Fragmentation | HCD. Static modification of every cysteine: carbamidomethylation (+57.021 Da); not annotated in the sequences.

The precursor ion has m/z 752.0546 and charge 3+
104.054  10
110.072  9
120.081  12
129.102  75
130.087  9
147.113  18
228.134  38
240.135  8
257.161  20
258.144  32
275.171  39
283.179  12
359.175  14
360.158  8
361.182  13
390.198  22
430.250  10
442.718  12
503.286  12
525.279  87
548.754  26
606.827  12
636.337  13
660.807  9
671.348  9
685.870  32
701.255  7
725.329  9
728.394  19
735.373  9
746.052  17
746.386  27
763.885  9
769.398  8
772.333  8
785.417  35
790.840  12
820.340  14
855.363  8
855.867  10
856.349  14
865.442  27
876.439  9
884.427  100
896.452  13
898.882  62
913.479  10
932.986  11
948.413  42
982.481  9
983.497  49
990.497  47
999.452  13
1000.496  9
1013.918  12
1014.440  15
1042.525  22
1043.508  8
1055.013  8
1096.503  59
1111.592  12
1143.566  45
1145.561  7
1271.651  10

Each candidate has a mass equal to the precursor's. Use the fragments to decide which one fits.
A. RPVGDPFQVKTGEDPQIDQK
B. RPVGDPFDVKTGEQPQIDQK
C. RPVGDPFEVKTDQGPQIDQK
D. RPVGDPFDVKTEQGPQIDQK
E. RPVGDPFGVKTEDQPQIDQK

D. Count of matched b and y ions: 12 for A, 22 for B, 16 for C, 26 for D and 12 for E.

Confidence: 0.99
Fragment ions:
147.113 y1
275.171 y2
390.198 y3
503.286 y4
728.394 y6
785.417 y7
913.479 y8
1042.525 y9
1143.566 y10
1271.651 y11
636.337 y11 2+
685.870 y12 2+
865.442 y15 2+
525.279 b5
769.398 b7
884.427 b8
442.718 b8 2+
983.497 b9
1111.592 b10
606.827 b11 2+
671.348 b12 2+
735.373 b13 2+
763.885 b14 2+
876.439 b16 2+
932.986 b17 2+
990.497 b18 2+
129.102 y1-H2O
130.087 y1-NH3
257.161 y2-H2O
258.144 y2-NH3
896.452 y8-NH3
746.052 p-H2O 3+
746.386 p-NH3 3+
360.158 int DPF
120.081 imm. F